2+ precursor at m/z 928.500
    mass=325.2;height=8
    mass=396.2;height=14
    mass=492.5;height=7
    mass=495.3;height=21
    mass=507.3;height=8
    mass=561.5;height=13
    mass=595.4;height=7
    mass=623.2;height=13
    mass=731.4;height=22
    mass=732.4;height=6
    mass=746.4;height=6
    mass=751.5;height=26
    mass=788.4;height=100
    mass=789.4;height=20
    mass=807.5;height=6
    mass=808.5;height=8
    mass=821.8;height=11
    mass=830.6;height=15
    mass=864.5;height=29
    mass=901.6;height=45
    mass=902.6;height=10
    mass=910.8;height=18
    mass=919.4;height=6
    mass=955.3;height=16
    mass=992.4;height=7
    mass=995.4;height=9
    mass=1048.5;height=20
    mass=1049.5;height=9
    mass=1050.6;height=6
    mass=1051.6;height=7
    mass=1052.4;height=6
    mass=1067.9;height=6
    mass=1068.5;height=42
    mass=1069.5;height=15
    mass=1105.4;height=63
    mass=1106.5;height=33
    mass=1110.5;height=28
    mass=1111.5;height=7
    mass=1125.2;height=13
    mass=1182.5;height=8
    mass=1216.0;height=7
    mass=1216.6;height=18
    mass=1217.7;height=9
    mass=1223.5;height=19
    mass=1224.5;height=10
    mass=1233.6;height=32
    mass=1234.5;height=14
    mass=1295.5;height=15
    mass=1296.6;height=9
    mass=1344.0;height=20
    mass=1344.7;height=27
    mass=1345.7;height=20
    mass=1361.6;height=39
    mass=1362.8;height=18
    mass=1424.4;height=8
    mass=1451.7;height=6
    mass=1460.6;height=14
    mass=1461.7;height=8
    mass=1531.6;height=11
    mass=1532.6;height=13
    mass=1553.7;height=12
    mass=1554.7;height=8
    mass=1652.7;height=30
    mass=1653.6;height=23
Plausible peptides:
- PVQAVQQGFIGGIEEVGK (confident)
Elemental formula: C83H134N22O26; Matched intensity: 75%; Bonds covered: 14 of 17; Protein's organism: Acetobacterium wieringae; Measured neutral mass: 1854.985 Da; Specificity: one end was not made by the enzyme; Residues the ladder does not order: P1-V2, G17-K18
Marked peaks: 325.2 = b3; 396.2 = b4; 495.3 = b5; 595.4 = a6; 623.2 = b6; 731.4 = y7; 732.4 = y7 M+1; 751.5 = b7; 788.4 = y8; 789.4 = y8 M+1; 808.5 = b8; 830.6 = y16++; 901.6 = y9; 902.6 = y9 M+1; 919.4 = parent-H2O++; 955.3 = b9; 1048.5 = y10; 1049.5 = y10 M+1; 1051.6 = b10-NH3; 1068.5 = b10; 1069.5 = b10 M+1; 1105.4 = y11; 1106.5 = y11 M+1; 1182.5 = b12; 1233.6 = y12; 1234.5 = y12 M+1; 1295.5 = b13; 1296.6 = b13 M+1; 1344.7 = y13-NH3; 1345.7 = y13-NH3 M+1; 1361.6 = y13; 1362.8 = y13 M+1; 1460.6 = y14; 1461.7 = y14 M+1; 1531.6 = y15; 1532.6 = y15 M+1; 1553.7 = b15; 1554.7 = b15 M+1; 1652.7 = b16; 1653.6 = b16 M+1

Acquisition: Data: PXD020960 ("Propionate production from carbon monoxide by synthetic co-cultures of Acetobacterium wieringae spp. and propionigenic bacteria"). Species in the dataset: Acetobacterium wieringae and Anaerotignum neopropionicum DSM 3847. Experimental condition: strain: Acetobacterium wieringae strain JM + Anaerotignum neopropionicum DSM 3847; material: cell pellet; treatment: carbon monoxide with 20 mM acetate; medium: basal medium with 1 mM formate, 0.1 g/L yeast extract, 20 mM acetate, CO/N2/CO2 (50:30:20) headspace; time: day 15; extract: SDS lysate, in-gel trypsin digest; fraction: gel slice 3. Protein digestion was performed with trypsin. Run on LTQ Orbitrap, fragmented with CID. Fragment tolerance: 0.5 m/z.